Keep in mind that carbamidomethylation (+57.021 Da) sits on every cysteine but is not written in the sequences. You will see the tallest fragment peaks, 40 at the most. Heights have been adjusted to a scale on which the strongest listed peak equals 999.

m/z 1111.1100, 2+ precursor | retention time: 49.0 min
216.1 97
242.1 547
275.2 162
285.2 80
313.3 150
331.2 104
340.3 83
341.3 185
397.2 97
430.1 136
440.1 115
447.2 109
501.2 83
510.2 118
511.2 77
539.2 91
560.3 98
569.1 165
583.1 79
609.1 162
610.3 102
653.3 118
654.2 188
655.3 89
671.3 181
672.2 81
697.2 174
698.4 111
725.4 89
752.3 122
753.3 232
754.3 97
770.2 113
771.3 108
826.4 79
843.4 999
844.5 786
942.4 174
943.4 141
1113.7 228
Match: GLAVNTDVPEIGIVPGELGDKK [90%]
Calculated mass: 2220.2002 Da
Precursor error: +2.4 ppm
Intensity explained: 55%
Bonds covered: 9 of 21
Source protein: Penicillin-binding protein 3 (pbpC, P42971)
Protein positions: 169-190
Taxon: Bacillus subtilis
Neutral mass: 2220.205 Da
Peak labels:
mz,ion
275.2,y2
447.2,y4
560.3,y5
843.4,y8
942.4,y9
242.1,b3
341.3,b4
671.3,b7
770.2,b8
430.1,y4-NH3
826.4,y8-NH3
539.2,b6-NH3
653.3,b7-H2O
654.2,b7-NH3
752.3,b8-H2O
753.3,b8-NH3
655.3,b7-NH3 isotope
672.2,b7 isotope
754.3,b8-NH3 isotope

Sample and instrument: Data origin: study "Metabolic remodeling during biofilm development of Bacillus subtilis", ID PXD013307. This sample is of Bacillus subtilis subsp. subtilis NCIB 3610 = ATCC 6051 = DSM 10 origin. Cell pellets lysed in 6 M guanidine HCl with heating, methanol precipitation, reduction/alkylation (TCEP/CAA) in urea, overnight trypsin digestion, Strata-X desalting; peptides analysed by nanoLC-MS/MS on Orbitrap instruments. Sample details: strain: NCIB 3610; material: pellicle biofilm cells; time: 32 h. Protease used: trypsin. Which fragmentation method? HCD. Fragments were measured at unit resolution, so match them within 0.5 m/z.